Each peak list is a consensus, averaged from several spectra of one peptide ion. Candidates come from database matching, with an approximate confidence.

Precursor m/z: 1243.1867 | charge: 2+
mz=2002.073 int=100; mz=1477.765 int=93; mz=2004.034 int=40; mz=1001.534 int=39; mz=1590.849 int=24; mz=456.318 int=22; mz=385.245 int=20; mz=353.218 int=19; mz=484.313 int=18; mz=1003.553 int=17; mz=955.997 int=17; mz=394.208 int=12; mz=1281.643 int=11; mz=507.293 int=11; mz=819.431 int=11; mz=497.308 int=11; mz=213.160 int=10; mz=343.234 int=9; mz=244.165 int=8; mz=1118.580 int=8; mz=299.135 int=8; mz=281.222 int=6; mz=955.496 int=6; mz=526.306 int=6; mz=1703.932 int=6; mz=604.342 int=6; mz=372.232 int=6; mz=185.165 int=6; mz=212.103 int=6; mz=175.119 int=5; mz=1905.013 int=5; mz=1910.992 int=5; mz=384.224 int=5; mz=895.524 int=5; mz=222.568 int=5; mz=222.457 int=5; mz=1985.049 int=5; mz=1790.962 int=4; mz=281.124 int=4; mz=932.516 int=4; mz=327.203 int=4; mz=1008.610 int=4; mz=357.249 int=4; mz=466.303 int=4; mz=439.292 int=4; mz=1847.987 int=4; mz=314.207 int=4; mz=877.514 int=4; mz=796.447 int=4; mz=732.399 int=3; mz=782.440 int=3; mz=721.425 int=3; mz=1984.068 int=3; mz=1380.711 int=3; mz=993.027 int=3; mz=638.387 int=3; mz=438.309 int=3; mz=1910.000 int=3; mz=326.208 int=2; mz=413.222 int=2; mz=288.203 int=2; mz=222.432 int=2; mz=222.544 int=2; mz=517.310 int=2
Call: IVTGIPGGSILPVYDALSQSTQIR (99%)
Modifications: none
Formula: C111H185N29O35
Theoretical neutral mass: 2484.3588 Da
Explained intensity: 69%
Backbone bonds with an ion: 20 of 23
Source protein: Acetolactate synthase isozyme 1 large subunit (ilvB, P08142)
Location: 30-53
Residues the ladder does not order: I1-V2, G4-I5, T21-Q22
Peak labels: 2002.073: y19, 1477.765: y13, 1001.534: y19++, 1590.849: y14, 456.318: a5, 353.218: b4-H2O, 484.313: b5, 1003.553: y9, 1281.643: y11, 819.431: y7, 213.160: b2, 1118.580: y10, 299.135: internal PGGS, 1703.932: y15, 604.342: y5, 185.165: a2, 212.103: internal PGG, 175.119: y1, 1905.013: y18, 895.524: b10, 1985.049: y19-NH3, 1790.962: y16, 932.516: y8, 1008.610: b11, 466.303: b5-H2O, 1847.987: y17, 314.207: b3, 877.514: b10-H2O, 732.399: y6, 782.440: b9, 1380.711: y12, 993.027: y19-NH3++, 638.387: b7, 288.203: y2, 517.310: y4

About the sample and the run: Taxon: Escherichia coli. Peptides were fragmented with HCD.